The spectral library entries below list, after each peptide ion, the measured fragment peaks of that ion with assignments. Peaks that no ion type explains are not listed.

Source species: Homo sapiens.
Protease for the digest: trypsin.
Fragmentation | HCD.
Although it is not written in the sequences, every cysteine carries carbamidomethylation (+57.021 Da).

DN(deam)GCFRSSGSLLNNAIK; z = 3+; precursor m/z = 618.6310
120.080, 19 = F immonium
129.101, 25 = y1-H2O
130.086, 24 = y1-NH3
133.042, 20 = C(cam) immonium
147.113, 42 = y1
186.087, 9 = int. NA
203.065, 14 = a2
213.049, 19 = b2-H2O
229.094, 11 = int. NN
231.062, 49 = b2
260.197, 38 = y2
288.081, 16 = b3
300.129, 21 = int. NNA
331.233, 18 = y3
336.708, 13 = y6++
413.215, 18 = int. LNNA
445.278, 18 = y4
526.200, 10 = b10-H2O++
559.323, 76 = y5
630.359, 27 = y12++
672.402, 99 = y6
703.891, 55 = y13++
704.399, 90 = y13++ M+1
783.909, 70 = y14++
785.485, 31 = y7
797.852, 17 = b15++
812.418, 89 = y15++
812.918, 100 = y15++ M+1
869.924, 29 = y16++
872.511, 17 = y8
929.545, 15 = y9
1051.386, 21 = b10-H2O
1069.394, 35 = b10
1182.491, 21 = b11
Estimated probability: 99%

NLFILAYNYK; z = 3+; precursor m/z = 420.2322
120.081, 100 = F immonium
129.103, 24 = y1-H2O
130.086, 11 = y1-NH3
136.076, 64 = Y immonium
147.113, 23 = y1
200.140, 29 = a2
207.113, 15 = int. AY-CO
228.135, 31 = b2
233.165, 19 = int. LF-CO
235.108, 11 = int. AY
250.119, 17 = int. YN-CO
261.160, 12 = int. LF
278.114, 23 = int. YN
292.166, 4 = y2-H2O
310.176, 34 = y2
347.208, 7 = a3
349.151, 13 = int. AYN
357.192, 6 = b3-H2O
358.175, 5 = b3-NH3
375.203, 78 = b3
407.193, 18 = y3-NH3
424.219, 29 = y3
488.287, 12 = b4
570.260, 5 = y4-NH3
587.283, 36 = y4
658.320, 38 = y5
771.404, 8 = y6
Estimated probability: 99%

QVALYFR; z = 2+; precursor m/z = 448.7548
120.082, 3 = F immonium
136.076, 6 = Y immonium
157.134, 9 = int. AL-CO
158.093, 2 = y1-NH3
175.120, 14 = y1
185.130, 4 = int. AL
200.140, 23 = a2
210.125, 13 = b2-H2O
211.109, 4 = b2-NH3
228.135, 4 = b2
281.162, 6 = b3-H2O
282.145, 5 = b3-NH3
299.173, 2 = b3
299.673, 2 = y4++
305.162, 8 = y2-NH3
311.140, 2 = int. YF
322.189, 17 = y2
348.195, 2 = int. ALY
394.247, 3 = b4-H2O
395.230, 2 = b4-NH3
439.750, 48 = p-H2O++
468.226, 5 = y3-NH3
485.253, 62 = y3
557.314, 3 = b5-H2O
598.338, 30 = y4
652.348, 2 = y5-NH3
669.375, 100 = y5
768.444, 7 = y6
Estimated probability: 99%